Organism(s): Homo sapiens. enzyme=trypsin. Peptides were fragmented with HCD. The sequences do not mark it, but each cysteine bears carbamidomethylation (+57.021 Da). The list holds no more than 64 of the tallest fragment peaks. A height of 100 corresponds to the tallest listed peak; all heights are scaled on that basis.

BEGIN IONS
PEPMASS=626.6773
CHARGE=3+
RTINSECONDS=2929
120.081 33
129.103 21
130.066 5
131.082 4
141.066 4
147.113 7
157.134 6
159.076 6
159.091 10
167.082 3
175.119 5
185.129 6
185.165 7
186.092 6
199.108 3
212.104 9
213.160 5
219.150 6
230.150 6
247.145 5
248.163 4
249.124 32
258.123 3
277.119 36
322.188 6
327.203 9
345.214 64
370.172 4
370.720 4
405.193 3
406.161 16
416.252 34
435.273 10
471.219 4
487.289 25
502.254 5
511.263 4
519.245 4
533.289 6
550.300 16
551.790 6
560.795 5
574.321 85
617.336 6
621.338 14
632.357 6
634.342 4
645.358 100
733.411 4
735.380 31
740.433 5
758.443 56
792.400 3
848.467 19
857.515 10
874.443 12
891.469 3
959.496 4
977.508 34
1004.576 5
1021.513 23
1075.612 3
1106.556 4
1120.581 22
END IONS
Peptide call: GTASATKWAFVLASAAPTK
Probability: 99%
Molecular formula: C86H136N22O25; Monoisotopic mass: 1877.0047 Da; Precursor mass error: +2.9 ppm; Share of listed intensity explained: 70%; Cleavages seen: 12 of 18; From protein: Tectonin beta-propeller repeat-containing protein 2 (TECPR2, O15040); Location: 1116-1134; Organism: Homo sapiens; Precursor neutral mass: 1877.010 Da
Ion assignments:
- imm(F), 120.08
- y1-H2O, 129.10
- a2, 131.08
- b2-H2O, 141.07
- y1, 147.11
- int(LA-CO), 157.13
- b2, 159.08
- imm(W), 159.09
- int(LA), 185.13
- int(VL-CO), 185.17
- int(PT), 199.11
- b3-H2O, 212.10
- int(VL), 213.16
- int(FV-CO), 219.15
- y2-H2O, 230.15
- int(FV), 247.15
- y2, 248.16
- int(WA), 258.12
- y3-H2O, 327.20
- y3, 345.21
- b5-H2O, 370.17
- y8-H2O++, 370.72
- int(WAF), 405.19
- y4, 416.25
- b6-H2O, 471.22
- y5, 487.29
- b10-H2O++, 502.25
- b10++, 511.26
- int(KWAF), 533.29
- b11-H2O++, 551.79
- b11++, 560.80
- y6, 574.32
- y7, 645.36
- y8-H2O, 740.43
- y8, 758.44
- y9, 857.52
- b9, 874.44
- y10, 1004.58
- b10, 1021.51
- y11, 1075.61
- b11, 1120.58